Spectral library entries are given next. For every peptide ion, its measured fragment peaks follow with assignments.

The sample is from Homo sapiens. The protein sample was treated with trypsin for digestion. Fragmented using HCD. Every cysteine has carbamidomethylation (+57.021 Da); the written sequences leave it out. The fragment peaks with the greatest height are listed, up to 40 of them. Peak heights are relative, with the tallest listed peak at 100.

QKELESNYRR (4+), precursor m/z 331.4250
	112.352 <6>
	129.102 <60>
	149.023 <17>
	174.992 <29>
	175.119 <33> [y1]
	176.989 <51>
	195.113 <8>
	197.129 <6>
	215.139 <8>
	218.631 <14>
	218.995 <8>
	222.124 <30>
	223.064 <6>
	227.144 <8>
	240.134 <16> [b2-NH3]
	246.990 <38>
	252.997 <17>
	261.042 <18>
	284.009 <26>
	288.979 <16>
	289.036 <19>
	304.667 <5> [y4(2+)]
	308.196 <6>
	313.205 <16>
	313.274 <19>
	314.194 <6> [y2-NH3]
	317.175 <6>
	322.667 <6>
	322.920 <5>
	348.183 <100> [y5(2+)]
	351.165 <23>
	369.177 <25> [b3-NH3]
	403.698 <67> [y6-H2O(2+)]
	412.705 <53> [y6(2+)]
	469.245 <30> [y7(2+)]
	477.254 <7> [y3-NH3]
	524.763 <23> [y8-H2O(2+)]
	533.768 <31> [y8(2+)]
	591.299 <7> [y4-NH3]
	678.332 <9> [y5-NH3]
Certainty: very strong

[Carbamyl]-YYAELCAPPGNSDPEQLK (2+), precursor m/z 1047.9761
	136.076 <27> [immonium Y]
	141.102 <12> [int AP-CO]
	147.113 <9> [y1]
	169.097 <19> [int AP]
	179.082 <14> [a1]
	201.087 <12> [int AE]
	207.076 <23> [b1]
	235.108 <15> [int YA]
	246.181 <13>
	266.150 <13> [int APP]
	327.134 <9>
	337.185 <13>
	355.161 <15> [int PEQ]
	364.150 <36> [int YAE]
	370.140 <87> [b2]
	398.172 <8>
	441.176 <85> [b3]
	471.183 <7> [int PGNSD]
	527.215 <8>
	568.236 <55> [int PPGNSD]
	570.219 <64> [b4]
	591.294 <14> [y11(2+)]
	614.351 <87> [y5]
	683.307 <10> [b5]
	816.418 <7>
	880.917 <17>
	987.474 <13> [y9]
	1013.493 <18>
	1053.493 <7>
	1084.526 <23> [y10]
	1163.576 <12> [y11-H2O]
	1164.554 <16> [y11-NH3]
	1181.579 <100> [y11]
	1252.614 <17> [y12]
	1253.633 <7>
	1412.668 <8>
	1438.692 <8>
	1515.679 <9>
	1760.834 <19>
	1928.958 <8>
Certainty: very strong

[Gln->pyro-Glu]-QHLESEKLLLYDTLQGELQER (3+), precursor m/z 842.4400
	101.071 <23> [immonium Q]
	102.055 <16> [immonium E]
	110.071 <33> [immonium H]
	120.081 <100>
	129.102 <97>
	130.086 <22>
	136.075 <98> [immonium Y]
	143.117 <18>
	147.113 <28>
	159.091 <30>
	173.128 <17>
	175.119 <61> [y1]
	183.149 <17>
	187.144 <26> [int TL-CO]
	197.128 <15> [int TL-H2O]
	199.180 <21> [int LL-CO]
	201.122 <29>
	212.103 <17>
	215.139 <17> [int TL]
	221.105 <24> [a2]
	227.175 <20> [int LL]
	249.098 <72> [b2]
	249.160 <15>
	362.181 <30> [b3]
	491.222 <29> [b4]
	545.303 <25> [y4]
	615.795 <38>
	674.344 <15> [y5]
	689.285 <17> [b6-H2O]
	707.295 <15> [b6]
	731.365 <89> [y6]
	835.389 <15> [b7]
	859.425 <64> [y7]
	930.468 <14> [b8-H2O]
	948.467 <17> [b8]
	972.509 <30> [y8]
	1061.555 <22> [b9]
	1073.552 <21> [y9]
	1188.587 <23> [y10]
	1351.623 <15> [y11]
Certainty: strong